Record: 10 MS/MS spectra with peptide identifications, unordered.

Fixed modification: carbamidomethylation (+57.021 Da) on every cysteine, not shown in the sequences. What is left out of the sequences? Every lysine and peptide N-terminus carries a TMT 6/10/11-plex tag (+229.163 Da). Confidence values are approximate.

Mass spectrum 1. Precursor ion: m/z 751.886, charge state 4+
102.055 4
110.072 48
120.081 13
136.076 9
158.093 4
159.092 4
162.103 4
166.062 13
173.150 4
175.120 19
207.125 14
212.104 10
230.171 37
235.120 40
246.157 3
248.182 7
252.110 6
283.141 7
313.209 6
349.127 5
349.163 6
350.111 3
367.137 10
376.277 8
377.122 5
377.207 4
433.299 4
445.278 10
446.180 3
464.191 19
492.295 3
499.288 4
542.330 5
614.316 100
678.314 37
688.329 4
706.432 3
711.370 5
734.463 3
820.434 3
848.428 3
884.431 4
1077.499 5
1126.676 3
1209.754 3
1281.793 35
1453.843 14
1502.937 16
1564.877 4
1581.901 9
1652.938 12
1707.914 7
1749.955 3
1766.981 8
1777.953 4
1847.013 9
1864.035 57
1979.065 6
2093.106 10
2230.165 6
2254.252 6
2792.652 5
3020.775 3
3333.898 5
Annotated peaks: 175.120: y(1) | 246.157: y(2) | 492.295: y(4) | 706.432: y(6) | 1281.793: y(9) | 1453.843: y(11) | 1581.901: y(12) | 1652.938: y(13) | 1766.981: y(14) | 1864.035: y(15) | 1979.065: y(16) | 2093.106: y(17) | 2230.165: y(18) | 377.207: b(1) | 678.314: b(3) | 158.093: y(1)-NH3 | 1564.877: y(12)-NH3 | 1749.955: y(14)-NH3 | 1847.013: y(15)-NH3 | 499.288: b(2)-CH4SO | 614.316: b(3)-CH4SO | 711.370: b(4)-CH4SO | 848.428: b(5)-CH4SO | 1077.499: b(7)-CH4SO | 207.125: int(PH-CO) | 212.104: int(PN) | 235.120: int(PH) | 252.110: int(HN) | 283.141: int(PNA) | 349.163: int(PHN) | 367.137: int(HND) | 464.191: int(DPHN) | 110.072: immonium H | 120.081: immonium F | 159.092: immonium W | 230.171: whole tag
Likeliest peptide: M(ox)WDPHNDPNAQGDAFKTLFVAR
Assignment confidence: very high
Not ruled out: none
Calculated mass: 3003.5067 Da

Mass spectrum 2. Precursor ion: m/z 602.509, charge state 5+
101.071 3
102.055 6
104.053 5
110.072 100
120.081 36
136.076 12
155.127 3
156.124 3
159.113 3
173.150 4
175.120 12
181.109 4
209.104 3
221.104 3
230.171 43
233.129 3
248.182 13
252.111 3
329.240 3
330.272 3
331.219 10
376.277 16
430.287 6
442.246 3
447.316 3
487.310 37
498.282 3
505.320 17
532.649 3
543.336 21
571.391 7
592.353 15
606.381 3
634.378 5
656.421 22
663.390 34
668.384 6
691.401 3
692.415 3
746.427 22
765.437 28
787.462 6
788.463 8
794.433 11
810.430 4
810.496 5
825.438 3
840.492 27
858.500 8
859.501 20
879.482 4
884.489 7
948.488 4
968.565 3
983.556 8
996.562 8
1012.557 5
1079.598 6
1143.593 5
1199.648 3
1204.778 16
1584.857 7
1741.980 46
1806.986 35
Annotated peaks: 376.277: y(1) | 505.320: y(2) | 668.384: y(3) | 765.437: y(4) | 879.482: y(5) | 331.219: b(1) | 430.287: b(2) | 487.310: b(3) | 634.378: b(4) | 691.401: b(5) | 606.381: a(4) | 102.055: immonium E | 110.072: immonium H | 120.081: immonium F | 136.076: immonium Y | 230.171: whole tag
Likeliest peptide: TVGFGTNNSEHITYLEHNPYEK
Assignment confidence: high
Not ruled out: none
Calculated mass: 3007.5081 Da

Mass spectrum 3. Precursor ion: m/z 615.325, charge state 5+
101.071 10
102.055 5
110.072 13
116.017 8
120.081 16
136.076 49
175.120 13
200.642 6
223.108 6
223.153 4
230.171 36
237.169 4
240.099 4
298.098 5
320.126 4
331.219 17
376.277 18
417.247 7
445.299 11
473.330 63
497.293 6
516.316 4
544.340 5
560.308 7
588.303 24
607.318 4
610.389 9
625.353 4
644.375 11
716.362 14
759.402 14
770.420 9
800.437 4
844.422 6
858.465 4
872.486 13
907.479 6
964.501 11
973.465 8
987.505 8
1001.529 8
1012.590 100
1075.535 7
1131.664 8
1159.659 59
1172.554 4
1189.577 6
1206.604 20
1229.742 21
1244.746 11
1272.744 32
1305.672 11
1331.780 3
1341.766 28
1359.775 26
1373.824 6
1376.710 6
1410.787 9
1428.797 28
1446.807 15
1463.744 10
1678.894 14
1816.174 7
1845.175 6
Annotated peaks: 376.277: y(1) | 473.330: y(2) | 237.169: y(2) 2+ | 610.389: y(3) | 770.420: y(4) | 907.479: y(5) | 964.501: y(6) | 1206.604: y(8) | 1305.672: y(9) | 1376.710: y(10) | 1463.744: y(11) | 1012.590: b(4) | 1159.659: b(5) | 1272.744: b(6) | 1359.775: b(7) | 1446.807: b(8) | 1075.535: y(7)-NH3 | 1189.577: y(8)-NH3 | 1341.766: b(7)-H2O | 1428.797: b(8)-H2O | 1678.894: b(10)-H2O | 1131.664: a(5) | 1244.746: a(6) | 1331.780: a(7) | 298.098: int(HC) | 101.071: immonium Q | 110.072: immonium H | 120.081: immonium F | 136.076: immonium Y | 230.171: whole tag
Likeliest peptide: KYFDFLSSYSAVNQGHCHPK
Assignment confidence: very high
Not ruled out: none
Calculated mass: 3071.5896 Da

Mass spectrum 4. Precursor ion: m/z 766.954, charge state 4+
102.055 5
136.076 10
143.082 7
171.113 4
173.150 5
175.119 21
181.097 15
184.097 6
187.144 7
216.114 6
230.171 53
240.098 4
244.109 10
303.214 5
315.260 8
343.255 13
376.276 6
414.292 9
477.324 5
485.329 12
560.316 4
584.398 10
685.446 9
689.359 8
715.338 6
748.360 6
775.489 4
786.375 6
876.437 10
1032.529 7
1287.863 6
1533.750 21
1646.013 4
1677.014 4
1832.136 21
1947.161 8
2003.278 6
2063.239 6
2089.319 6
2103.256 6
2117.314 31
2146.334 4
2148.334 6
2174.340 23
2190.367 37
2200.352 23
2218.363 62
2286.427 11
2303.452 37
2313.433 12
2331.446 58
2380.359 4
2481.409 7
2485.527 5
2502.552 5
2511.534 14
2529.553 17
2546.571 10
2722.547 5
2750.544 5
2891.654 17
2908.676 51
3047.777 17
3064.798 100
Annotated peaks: 376.276: y(1) | 477.324: y(2) | 775.489: y(5) | 1832.136: y(10) | 1947.161: y(11) | 2103.256: y(13) | 2380.359: y(15) | 2481.409: y(16) | 2722.547: y(19) | 343.255: b(1) | 414.292: b(2) | 485.329: b(3) | 584.398: b(4) | 685.446: b(5) | 315.260: a(1) | 3064.798: prec | 136.076: immonium Y | 230.171: whole tag
Likeliest peptide: LAAVTYNGVDNNKNKGQLTK
Assignment confidence: high
Not ruled out: none
Calculated mass: 3063.7852 Da

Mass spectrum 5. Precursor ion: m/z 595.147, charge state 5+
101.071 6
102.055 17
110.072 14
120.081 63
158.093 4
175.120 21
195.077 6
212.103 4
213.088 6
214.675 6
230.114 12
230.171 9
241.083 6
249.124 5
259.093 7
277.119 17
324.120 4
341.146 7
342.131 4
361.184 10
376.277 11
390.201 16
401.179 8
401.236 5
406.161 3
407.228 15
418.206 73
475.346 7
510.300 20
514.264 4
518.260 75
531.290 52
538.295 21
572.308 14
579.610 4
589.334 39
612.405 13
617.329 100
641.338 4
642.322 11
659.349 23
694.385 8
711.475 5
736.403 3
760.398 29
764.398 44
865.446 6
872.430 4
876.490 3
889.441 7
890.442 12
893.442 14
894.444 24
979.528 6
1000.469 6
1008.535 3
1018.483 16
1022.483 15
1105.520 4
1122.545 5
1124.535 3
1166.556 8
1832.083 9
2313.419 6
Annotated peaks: 376.277: y(1) | 475.346: y(2) | 612.405: y(3) | 711.475: y(4) | 1832.083: y(12) | 401.236: b(2) | 538.295: b(3) | 694.385: b(5) | 876.490: b(7)-H2O | 510.300: a(3) | 102.055: immonium E | 110.072: immonium H | 120.081: immonium F | 230.171: whole tag
Likeliest peptide: NGHVGISFVPKETGEHLVHVK
Assignment confidence: high
Not ruled out: none
Calculated mass: 2970.7012 Da

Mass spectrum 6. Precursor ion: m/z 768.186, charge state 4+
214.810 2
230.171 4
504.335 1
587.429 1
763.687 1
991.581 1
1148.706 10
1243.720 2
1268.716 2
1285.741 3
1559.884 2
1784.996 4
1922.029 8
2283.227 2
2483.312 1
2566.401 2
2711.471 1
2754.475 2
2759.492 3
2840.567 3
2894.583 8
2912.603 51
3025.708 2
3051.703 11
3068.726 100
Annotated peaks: 504.335: y(2) | 1148.706: y(6) | 1559.884: y(11) | 1784.996: y(14) | 2283.227: y(21) | 2483.312: y(23) | 587.429: b(1) | 1285.741: b(10) | 1922.029: b(18) | 2566.401: b(22) | 1268.716: b(10)-NH3 | 763.687: prec-H2O 4+ | 230.171: whole tag
Likeliest peptide: KAEGGGGGGRPGAPAAGDGKTEQK
Assignment confidence: high
Not ruled out: none
Calculated mass: 3068.7138 Da

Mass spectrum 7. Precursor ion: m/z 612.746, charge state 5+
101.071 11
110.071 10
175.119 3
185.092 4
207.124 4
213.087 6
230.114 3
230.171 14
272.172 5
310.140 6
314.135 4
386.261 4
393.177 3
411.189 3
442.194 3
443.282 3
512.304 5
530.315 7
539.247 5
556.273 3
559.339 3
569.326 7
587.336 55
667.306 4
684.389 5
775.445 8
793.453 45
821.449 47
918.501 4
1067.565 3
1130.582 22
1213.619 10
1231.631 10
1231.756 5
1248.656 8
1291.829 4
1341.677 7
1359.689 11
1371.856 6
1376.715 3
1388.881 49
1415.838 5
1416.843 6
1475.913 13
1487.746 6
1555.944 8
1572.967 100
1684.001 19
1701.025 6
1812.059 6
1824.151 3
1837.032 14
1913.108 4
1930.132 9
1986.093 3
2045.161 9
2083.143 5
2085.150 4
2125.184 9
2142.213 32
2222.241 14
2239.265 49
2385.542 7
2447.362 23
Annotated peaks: 175.119: y(1) | 272.172: y(2) | 1291.829: y(7) | 1388.881: y(8) | 1475.913: y(9) | 1572.967: y(10) | 1701.025: y(11) | 1930.132: y(13) | 2045.161: y(14) | 2142.213: y(15) | 2239.265: y(16) | 386.261: b(2) | 443.282: b(3) | 530.315: b(4) | 587.336: b(5) | 684.389: b(6) | 821.449: b(7) | 918.501: b(8) | 1130.582: b(10) | 1231.631: b(11) | 1359.689: b(12) | 1487.746: b(13) | 1371.856: y(8)-NH3 | 1555.944: y(10)-NH3 | 1684.001: y(11)-NH3 | 1812.059: y(12)-NH3 | 1913.108: y(13)-NH3 | 2125.184: y(15)-NH3 | 2222.241: y(16)-NH3 | 512.304: b(4)-H2O | 569.326: b(5)-H2O | 1213.619: b(11)-H2O | 1341.677: b(12)-H2O | 559.339: a(5) | 793.453: a(7) | 185.092: int(PS) | 213.087: int(PD) | 230.114: int(TQ) | 310.140: int(PPD) | 314.135: int(PDT) | 411.189: int(PPDT) | 442.194: int(PDTQ) | 539.247: int(PPDTQ) | 667.306: int(PPDTQQ) | 101.071: immonium Q | 110.071: immonium H | 230.171: whole tag
Likeliest peptide: GVGSGPHPPDTQQPSPSKAFKPR
Assignment confidence: very high
Not ruled out: none
Calculated mass: 3058.6921 Da

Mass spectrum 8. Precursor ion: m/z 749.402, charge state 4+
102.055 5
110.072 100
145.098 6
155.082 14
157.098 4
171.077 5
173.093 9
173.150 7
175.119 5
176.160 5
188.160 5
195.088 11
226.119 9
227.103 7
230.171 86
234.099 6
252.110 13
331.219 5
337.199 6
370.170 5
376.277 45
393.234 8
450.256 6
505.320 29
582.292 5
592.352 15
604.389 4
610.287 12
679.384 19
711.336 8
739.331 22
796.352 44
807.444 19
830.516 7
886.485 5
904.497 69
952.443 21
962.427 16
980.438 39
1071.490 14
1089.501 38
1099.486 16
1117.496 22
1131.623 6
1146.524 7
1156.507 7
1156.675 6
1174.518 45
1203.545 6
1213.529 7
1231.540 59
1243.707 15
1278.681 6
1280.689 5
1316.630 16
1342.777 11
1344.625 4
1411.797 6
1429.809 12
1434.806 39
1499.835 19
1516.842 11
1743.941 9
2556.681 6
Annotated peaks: 376.277: y(1) | 505.320: y(2) | 604.389: y(3) | 830.516: b(3) | 1156.675: b(6) | 1243.707: b(7) | 1342.777: b(8) | 1429.809: b(9) | 1516.842: b(10) | 807.444: b(11) 2+ | 1411.797: b(9)-H2O | 102.055: immonium E | 230.171: whole tag
Likeliest peptide: NEKPTQSVSSPEATSGSTGSVEK
Assignment confidence: high
Not ruled out: none
Calculated mass: 2993.5762 Da

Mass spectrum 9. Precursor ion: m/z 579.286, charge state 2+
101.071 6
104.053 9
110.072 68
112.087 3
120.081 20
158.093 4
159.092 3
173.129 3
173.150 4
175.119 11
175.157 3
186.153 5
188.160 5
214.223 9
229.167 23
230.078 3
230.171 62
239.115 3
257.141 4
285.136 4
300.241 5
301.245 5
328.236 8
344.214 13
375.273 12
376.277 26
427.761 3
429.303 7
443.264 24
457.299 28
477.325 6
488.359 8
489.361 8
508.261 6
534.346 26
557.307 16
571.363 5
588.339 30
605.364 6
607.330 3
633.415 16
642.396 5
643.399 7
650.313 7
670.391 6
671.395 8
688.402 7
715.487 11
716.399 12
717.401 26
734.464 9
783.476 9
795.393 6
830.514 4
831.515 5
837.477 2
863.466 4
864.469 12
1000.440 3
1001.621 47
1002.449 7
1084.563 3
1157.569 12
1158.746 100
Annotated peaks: 175.119: y(1) | 650.313: y(6) | 508.261: b(2) | 607.330: b(3) | 795.393: b(5) | 158.093: y(1)-NH3 | 1157.569: prec | 104.053: immonium M | 112.087: immonium R-NH3 | 230.171: whole tag
Likeliest peptide: YDVMGMGR
Assignment confidence: high
Not ruled out: none
Calculated mass: 1156.5572 Da

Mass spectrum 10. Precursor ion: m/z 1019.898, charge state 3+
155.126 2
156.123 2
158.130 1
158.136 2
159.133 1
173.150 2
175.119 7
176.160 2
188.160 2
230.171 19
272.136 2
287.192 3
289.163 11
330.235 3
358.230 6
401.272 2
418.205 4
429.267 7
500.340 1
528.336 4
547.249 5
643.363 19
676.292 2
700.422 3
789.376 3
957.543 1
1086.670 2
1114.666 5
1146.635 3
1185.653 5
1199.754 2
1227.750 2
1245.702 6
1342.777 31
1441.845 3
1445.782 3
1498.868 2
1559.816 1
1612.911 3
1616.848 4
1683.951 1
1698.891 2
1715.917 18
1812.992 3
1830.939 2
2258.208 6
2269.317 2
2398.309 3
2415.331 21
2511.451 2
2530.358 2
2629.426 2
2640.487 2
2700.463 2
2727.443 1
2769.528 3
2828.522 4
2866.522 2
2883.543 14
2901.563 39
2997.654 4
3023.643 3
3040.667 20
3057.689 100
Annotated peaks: 175.119: y(1) | 289.163: y(2) | 418.205: y(3) | 547.249: y(4) | 676.292: y(5) | 789.376: y(6) | 1146.635: y(7) | 1245.702: y(8) | 1445.782: y(10) | 1559.816: y(11) | 1616.848: y(12) | 1715.917: y(13) | 1830.939: y(14) | 2415.331: y(18) | 2530.358: y(19) | 2629.426: y(20) | 2700.463: y(21) | 287.192: b(1) | 358.230: b(2) | 429.267: b(3) | 528.336: b(4) | 643.363: b(5) | 1114.666: b(8) | 1227.750: b(9) | 1342.777: b(10) | 1441.845: b(11) | 1498.868: b(12) | 1612.911: b(13) | 1683.951: b(14) | 1812.992: b(15) | 2269.317: b(17) | 2511.451: b(19) | 2640.487: b(20) | 2769.528: b(21) | 272.136: y(2)-NH3 | 1698.891: y(13)-NH3 | 2398.309: y(18)-NH3 | 330.235: a(2) | 401.272: a(3) | 500.340: a(4) | 1086.670: a(8) | 1199.754: a(9) | 3057.689: prec | 230.171: whole tag
Likeliest peptide: GAAVDGGKLDVGNAEVKLEEENR
Assignment confidence: very high
Not ruled out: none
Calculated mass: 3056.6711 Da

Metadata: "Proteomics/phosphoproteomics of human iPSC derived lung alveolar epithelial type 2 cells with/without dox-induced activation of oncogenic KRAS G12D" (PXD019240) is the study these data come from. Sampled organism(s): Homo sapiens. Digestion protease: trypsin. The data come from Q Exactive HF-X. Processing: isotope clusters collapsed and converted to charge 1; other peaks left as measured.